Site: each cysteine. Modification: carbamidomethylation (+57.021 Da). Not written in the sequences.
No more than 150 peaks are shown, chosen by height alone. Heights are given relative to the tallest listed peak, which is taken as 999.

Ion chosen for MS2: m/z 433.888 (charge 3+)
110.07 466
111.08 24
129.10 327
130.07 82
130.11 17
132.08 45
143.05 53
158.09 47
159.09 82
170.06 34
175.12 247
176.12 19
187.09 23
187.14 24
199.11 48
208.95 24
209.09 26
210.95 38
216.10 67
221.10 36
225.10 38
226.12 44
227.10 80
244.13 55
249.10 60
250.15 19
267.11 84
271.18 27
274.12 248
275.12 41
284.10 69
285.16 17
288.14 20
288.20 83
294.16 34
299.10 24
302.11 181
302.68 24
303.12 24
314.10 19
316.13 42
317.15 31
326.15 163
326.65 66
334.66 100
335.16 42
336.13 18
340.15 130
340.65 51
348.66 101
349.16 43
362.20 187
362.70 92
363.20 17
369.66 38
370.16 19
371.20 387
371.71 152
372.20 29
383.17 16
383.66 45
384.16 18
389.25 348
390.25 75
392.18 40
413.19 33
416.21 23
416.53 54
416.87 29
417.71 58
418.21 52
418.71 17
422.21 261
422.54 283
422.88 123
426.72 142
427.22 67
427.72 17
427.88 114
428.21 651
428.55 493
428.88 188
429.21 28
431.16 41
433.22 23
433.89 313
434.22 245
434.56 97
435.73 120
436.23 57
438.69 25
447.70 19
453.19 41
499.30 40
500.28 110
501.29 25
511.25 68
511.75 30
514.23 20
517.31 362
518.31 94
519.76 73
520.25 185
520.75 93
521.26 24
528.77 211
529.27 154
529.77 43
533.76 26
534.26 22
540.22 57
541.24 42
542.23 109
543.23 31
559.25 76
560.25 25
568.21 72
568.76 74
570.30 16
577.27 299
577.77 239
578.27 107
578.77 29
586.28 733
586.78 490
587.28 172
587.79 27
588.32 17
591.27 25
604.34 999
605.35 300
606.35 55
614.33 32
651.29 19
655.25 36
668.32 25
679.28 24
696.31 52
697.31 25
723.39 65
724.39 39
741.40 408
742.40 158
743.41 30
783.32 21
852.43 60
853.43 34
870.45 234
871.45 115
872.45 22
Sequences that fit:
1. KDWEHSQTLR: 0.99
Molecular formula: C56H86N18O18
Share of listed intensity explained: 81%
Backbone bonds with an ion: 9 of 9
Organism: Homo sapiens
Measured neutral mass: 1298.642 Da
Order not fixed by the main ion series: none
Ions assigned: 110.07 [imm(H)], 111.08 [imm(H) isotope], 158.09 [y1-NH3+], 159.09 [imm(W)], 175.12 [y1+], 176.12 [y1+ isotope], 216.10 [internal SQ], 225.10 [internal HS], 226.12 [b2-H2O+], 227.10 [b2-NH3+], 244.13 [b2+], 249.10 [internal EH-H2O], 250.15 [y4-H2O++], 267.11 [internal EH], 271.18 [y2-NH3+], 274.12 [internal DW-CO], 275.12 [internal DW-CO isotope], 288.14 [internal WE-CO], 288.20 [y2+], 294.16 [y5-NH3++], 302.11 [internal DW], 302.68 [y5++], 303.12 [internal DW isotope], 316.13 [internal WE], 317.15 [internal SQT], 340.15 [b5-NH3++], 340.65 [b5-NH3++ isotope], 348.66 [b5++], 349.16 [b5++ isotope], 362.20 [y6-H2O++], 362.70 [y6-H2O++ isotope], 363.20 [y6-H2O++ 2nd isotope], 371.20 [y6++], 371.71 [y6++ isotope], 372.20 [y6++ 2nd isotope], 383.17 [b6-H2O++], 383.66 [b6-NH3++], 384.16 [b6-NH3++ isotope], 389.25 [y3+], 390.25 [y3+ isotope], 392.18 [b6++], 413.19 [b3-NH3+], 426.72 [y7-H2O++], 427.22 [y7-H2O++ isotope], 427.72 [y7-H2O++ 2nd isotope], 427.88 [precursor-H2O+++], 428.21 [precursor-NH3+++], 428.55 [precursor-NH3+++ isotope], 428.88 [precursor-NH3+++ 2nd isotope], 429.21 [precursor-NH3+++ 3rd isotope], 431.16 [internal DWE], 433.89 [precursor+++], 434.22 [precursor+++ isotope], 434.56 [precursor+++ 2nd isotope], 435.73 [y7++], 436.23 [y7++ isotope], 447.70 [b7-NH3++], 453.19 [internal WEH], 499.30 [y4-H2O+], 500.28 [y4-NH3+], 501.29 [y4-NH3+ isotope], 517.31 [y4+], 518.31 [y4+ isotope], 519.76 [y8-H2O++], 520.25 [y8-NH3++], 520.75 [y8-NH3++ isotope], 521.26 [y8-NH3++ 2nd isotope], 528.77 [y8++], 529.27 [y8++ isotope], 529.77 [y8++ 2nd isotope], 540.22 [internal WEHS], 542.23 [b4-NH3+], 543.23 [b4-NH3+ isotope], 559.25 [b4+], 577.27 [y9-H2O++], 577.77 [y9-H2O++ isotope], 578.27 [y9-H2O++ 2nd isotope], 578.77 [y9-H2O++ 3rd isotope], 586.28 [y9++], 586.78 [y9++ isotope], 587.28 [y9++ 2nd isotope], 604.34 [y5+], 605.35 [y5+ isotope], 606.35 [y5+ 2nd isotope], 668.32 [a5+], 679.28 [b5-NH3+], 696.31 [b5+], 723.39 [y6-H2O+], 741.40 [y6+], 742.40 [y6+ isotope], 743.41 [y6+ 2nd isotope], 852.43 [y7-H2O+], 870.45 [y7+], 871.45 [y7+ isotope], 872.45 [y7+ 2nd isotope]

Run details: In terms of species, the sample is from Homo sapiens. Ion dissociation was performed by HCD.